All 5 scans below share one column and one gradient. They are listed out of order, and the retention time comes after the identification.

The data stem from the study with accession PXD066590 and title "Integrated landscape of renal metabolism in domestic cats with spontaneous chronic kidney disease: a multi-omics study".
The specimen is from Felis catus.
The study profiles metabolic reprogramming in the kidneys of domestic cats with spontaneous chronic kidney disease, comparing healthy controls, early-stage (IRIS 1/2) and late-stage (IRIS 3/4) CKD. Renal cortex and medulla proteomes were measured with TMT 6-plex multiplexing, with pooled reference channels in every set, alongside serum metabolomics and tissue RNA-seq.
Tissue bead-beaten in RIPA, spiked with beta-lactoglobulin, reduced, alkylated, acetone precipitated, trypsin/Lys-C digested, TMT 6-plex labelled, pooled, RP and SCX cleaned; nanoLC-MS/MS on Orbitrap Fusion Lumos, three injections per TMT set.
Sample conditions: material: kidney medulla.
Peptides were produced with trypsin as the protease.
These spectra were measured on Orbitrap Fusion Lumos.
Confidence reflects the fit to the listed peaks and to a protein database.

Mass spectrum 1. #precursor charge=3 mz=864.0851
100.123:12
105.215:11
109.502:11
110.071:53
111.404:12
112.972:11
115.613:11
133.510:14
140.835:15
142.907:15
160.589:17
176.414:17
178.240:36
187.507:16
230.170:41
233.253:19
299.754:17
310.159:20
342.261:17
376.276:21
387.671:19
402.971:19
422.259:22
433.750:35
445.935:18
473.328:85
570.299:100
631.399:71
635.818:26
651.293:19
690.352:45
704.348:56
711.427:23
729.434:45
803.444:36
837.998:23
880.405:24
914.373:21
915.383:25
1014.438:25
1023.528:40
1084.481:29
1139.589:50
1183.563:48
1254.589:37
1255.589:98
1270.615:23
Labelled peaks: 570.299: b9(2+); 473.328: y2; 631.399: y4; 704.348: b11(2+); 110.071: imm H; 1139.589: b9; 1183.563: y9; 729.434: b5; 230.170: tag ion; 1023.528: y8; 803.444: y6; 433.750: b6(2+); 635.818: b10(2+); 711.427: b5-H2O; 376.276: y1
Peptide call: [+229.1629]-LEAVSHASDMHC[+57.0215]GYGDSAPK[+229.1629]
Posterior probability: 99%
RT (min): 39.7

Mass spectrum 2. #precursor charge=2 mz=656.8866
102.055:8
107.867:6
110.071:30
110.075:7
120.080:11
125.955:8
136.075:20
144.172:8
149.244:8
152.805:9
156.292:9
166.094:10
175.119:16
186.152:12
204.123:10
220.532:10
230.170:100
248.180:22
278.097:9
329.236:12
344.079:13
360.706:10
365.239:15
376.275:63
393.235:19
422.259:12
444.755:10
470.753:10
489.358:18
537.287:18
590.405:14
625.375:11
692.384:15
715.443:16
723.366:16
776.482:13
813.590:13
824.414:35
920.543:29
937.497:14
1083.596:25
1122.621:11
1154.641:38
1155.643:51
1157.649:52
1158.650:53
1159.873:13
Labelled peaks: 230.170: tag ion; 376.275: y1; 824.414: b5; 920.543: y6; 136.075: imm Y; 393.235: b1; 489.358: y2; 537.287: b3; 723.366: b4; 365.239: a1; 937.497: b6; 590.405: y3; 776.482: y4; 422.259: a2
Peptide call: [+229.1629]-YGSWTIK[+229.1629]
Posterior probability: 99%
RT (min): 87.7

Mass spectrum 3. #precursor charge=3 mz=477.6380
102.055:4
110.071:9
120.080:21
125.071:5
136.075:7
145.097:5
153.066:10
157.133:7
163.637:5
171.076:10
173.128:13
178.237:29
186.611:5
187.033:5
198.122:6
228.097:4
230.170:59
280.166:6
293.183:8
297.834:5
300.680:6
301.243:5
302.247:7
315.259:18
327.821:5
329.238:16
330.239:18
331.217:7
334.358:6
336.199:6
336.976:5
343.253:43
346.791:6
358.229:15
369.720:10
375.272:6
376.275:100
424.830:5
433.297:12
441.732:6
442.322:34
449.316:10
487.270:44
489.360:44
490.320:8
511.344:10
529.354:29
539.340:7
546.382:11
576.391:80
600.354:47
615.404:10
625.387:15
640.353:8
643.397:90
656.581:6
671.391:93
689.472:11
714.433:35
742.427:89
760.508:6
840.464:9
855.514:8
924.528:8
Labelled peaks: 376.275: y1; 671.391: b4; 643.397: a4; 742.427: b5; 576.391: y3; 230.170: tag ion; 600.354: b3; 489.360: y2; 487.270: b2; 714.433: a5; 358.229: b1; 689.472: y4; 924.528: b7-H2O; 855.514: b6; 760.508: y5; 102.055: imm E
Peptide call: [+229.1629]-QELAALSLK[+229.1629]
Posterior probability: 99%
RT (min): 107.5

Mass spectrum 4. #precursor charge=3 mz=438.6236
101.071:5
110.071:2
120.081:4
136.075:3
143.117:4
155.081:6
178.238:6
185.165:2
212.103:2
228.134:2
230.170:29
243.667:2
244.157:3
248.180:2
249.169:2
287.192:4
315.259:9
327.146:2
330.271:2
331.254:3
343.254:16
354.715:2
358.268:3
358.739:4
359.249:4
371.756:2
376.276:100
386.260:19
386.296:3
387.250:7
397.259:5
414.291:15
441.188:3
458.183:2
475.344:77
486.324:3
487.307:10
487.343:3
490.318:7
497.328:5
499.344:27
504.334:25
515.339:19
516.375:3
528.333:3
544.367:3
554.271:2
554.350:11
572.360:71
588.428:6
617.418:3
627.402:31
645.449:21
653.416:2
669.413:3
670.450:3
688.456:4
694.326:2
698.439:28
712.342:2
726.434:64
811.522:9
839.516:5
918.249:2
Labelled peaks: 376.276: y1; 475.344: y2; 572.360: b4; 726.434: b6; 230.170: tag ion; 698.439: a6; 645.449: y4; 515.339: b3; 343.254: b1; 414.291: b2; 554.350: b4-H2O; 811.522: a7; 315.259: a1; 588.428: y3; 155.081: int. GP; 839.516: b7; 497.328: b3-H2O; 359.249: y1-NH3; 487.343: a3; 544.367: a4; 386.296: a2; 669.413: b5; 358.268: y1-H2O; 212.103: int. GPG; 371.756: y5(2+)
Peptide call: [+229.1629]-IATGPGIVK[+229.1629]
Posterior probability: 99%
RT (min): 62.2

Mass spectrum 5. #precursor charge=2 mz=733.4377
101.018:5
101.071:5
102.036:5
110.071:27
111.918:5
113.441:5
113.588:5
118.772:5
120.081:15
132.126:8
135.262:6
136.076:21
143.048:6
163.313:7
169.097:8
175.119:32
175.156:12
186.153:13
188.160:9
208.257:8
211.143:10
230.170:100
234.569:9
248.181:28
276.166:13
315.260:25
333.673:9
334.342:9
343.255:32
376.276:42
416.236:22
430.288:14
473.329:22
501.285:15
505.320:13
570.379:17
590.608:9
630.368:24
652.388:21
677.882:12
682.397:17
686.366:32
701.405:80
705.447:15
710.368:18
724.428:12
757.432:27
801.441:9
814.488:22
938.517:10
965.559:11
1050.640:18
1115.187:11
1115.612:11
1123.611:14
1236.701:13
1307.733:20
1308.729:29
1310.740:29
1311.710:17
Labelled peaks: 230.170: tag ion; 701.405: b5; 376.276: y1; 343.255: b1; 315.260: a1; 630.368: b4; 814.488: b6; 473.329: a3; 652.388: y3; 120.081: imm F; 430.288: b2; 505.320: y2; 724.428: precursor-H2O(2+); 965.559: y6
Peptide call: [+229.1629]-LSAEAIFEK[+229.1629]
Posterior probability: 99%
RT (min): 120.7